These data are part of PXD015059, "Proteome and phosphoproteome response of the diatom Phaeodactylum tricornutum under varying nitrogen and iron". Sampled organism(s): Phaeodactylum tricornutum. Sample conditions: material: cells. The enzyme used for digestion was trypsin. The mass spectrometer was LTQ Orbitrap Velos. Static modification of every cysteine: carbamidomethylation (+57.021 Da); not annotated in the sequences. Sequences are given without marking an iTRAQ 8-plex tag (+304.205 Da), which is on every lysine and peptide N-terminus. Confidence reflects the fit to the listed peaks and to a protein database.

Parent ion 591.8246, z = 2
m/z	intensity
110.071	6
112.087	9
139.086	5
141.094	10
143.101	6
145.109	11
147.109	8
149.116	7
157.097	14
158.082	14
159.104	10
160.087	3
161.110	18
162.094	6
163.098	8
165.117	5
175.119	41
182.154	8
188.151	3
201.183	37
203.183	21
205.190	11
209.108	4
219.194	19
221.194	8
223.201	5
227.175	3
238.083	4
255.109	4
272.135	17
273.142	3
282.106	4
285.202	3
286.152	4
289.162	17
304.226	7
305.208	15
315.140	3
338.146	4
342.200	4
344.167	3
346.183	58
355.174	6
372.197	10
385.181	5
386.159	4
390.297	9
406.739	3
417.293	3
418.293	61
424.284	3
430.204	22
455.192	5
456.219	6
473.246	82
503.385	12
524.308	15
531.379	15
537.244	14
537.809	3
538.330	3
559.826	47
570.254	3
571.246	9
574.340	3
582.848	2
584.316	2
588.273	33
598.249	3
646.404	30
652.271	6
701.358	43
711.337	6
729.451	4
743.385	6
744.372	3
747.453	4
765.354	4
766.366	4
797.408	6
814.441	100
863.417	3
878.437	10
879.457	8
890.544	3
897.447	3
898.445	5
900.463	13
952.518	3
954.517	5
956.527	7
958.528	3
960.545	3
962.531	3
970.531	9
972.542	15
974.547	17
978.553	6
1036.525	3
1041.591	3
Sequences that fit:
1) LIDTM(+15.99)NR (prob. 99%)
Modifications: oxidation on M5 | Elemental formula: C42[13C]7H87N14[15N]O16S | Monoisotopic mass: 1181.6381 Da | Precursor mass error: -2.9 ppm | Backbone bonds with an ion: 6 of 6 | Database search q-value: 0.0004 | Observed mass: 1181.635 Da
Fragment matches: Imm-R-NH3 112.087, y1 175.119, y2-NH3 272.135, y2 289.162, y3-CH4SO 372.197, a1 390.297, b1 418.293, y4-CH4SO 473.246, a2 503.385, b2 531.379, y4 537.244, parent-CH4SO²⁺ 559.826, y5-CH4SO 588.273, b3 646.404, y5 652.271, y6-CH4SO 701.358, b4 747.453, y6 765.354